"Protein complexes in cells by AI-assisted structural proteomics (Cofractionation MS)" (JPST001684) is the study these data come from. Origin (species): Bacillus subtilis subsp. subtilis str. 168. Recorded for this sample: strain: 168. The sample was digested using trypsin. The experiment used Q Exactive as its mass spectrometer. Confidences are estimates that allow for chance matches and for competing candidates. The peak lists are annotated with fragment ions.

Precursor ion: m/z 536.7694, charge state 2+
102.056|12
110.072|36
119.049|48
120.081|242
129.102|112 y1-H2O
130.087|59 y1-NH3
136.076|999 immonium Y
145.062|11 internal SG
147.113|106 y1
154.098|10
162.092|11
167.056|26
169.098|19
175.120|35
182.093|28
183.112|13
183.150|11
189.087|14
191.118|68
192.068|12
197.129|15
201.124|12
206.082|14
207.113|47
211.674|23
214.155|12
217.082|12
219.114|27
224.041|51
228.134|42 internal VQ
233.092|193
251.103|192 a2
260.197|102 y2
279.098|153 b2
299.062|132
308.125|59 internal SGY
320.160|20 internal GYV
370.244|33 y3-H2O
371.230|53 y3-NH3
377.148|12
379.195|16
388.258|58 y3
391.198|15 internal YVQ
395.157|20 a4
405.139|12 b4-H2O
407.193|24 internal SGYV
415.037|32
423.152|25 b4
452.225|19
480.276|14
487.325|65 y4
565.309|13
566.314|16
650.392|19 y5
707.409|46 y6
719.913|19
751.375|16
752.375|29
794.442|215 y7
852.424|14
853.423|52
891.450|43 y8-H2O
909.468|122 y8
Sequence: YDSGYVQLK
Est. probability: 0.99
Backbone bonds with an ion: 8 of 8
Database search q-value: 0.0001